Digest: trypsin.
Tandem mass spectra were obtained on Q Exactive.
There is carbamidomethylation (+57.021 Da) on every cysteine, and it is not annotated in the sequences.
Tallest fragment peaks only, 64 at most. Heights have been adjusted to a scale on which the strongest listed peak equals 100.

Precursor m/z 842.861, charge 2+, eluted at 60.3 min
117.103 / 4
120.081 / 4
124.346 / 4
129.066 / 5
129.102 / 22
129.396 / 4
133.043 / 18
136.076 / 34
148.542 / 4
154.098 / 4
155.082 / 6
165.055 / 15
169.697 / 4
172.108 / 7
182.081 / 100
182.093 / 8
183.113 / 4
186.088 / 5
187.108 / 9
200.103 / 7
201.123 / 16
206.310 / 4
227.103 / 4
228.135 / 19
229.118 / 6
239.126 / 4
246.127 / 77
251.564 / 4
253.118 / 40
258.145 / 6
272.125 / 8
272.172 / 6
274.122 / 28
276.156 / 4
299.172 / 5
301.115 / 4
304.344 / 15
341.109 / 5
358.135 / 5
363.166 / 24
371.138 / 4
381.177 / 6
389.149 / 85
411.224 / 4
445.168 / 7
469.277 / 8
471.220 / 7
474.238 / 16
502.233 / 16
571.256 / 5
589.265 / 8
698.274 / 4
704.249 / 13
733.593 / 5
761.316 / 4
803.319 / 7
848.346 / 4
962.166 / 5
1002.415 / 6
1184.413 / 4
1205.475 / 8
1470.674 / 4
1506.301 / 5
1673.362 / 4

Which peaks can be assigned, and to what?
133.043 -> a1; 136.076 -> imm(Y); 172.108 -> internal-QA-CO; 182.081 -> y1; 183.113 -> internal-IS-H2O; 186.088 -> internal-GQ; 200.103 -> internal-QA; 201.123 -> internal-IS; 228.135 -> internal-VQ; 229.118 -> internal-ID; 246.127 -> a2; 253.118 -> y2; 258.145 -> internal-ISG; 272.125 -> internal-GDV; 274.122 -> b2; 299.172 -> internal-VQA; 301.115 -> internal-QGD; 358.135 -> internal-GQGD; 363.166 -> y3-H2O; 371.138 -> b3-H2O; 381.177 -> y3; 389.149 -> b3; 474.238 -> a4; 502.233 -> b4; 571.256 -> b5-H2O; 589.265 -> b5; 761.316 -> b7; 848.346 -> b8; 1205.475 -> b12

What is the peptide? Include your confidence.
  CIDISGDSGQGDVQAY (confident)

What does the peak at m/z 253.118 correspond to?
m/z 253.118 is identified as y2, representing the last 2 residues (AY), charge 1+.

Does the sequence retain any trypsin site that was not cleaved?
Zero.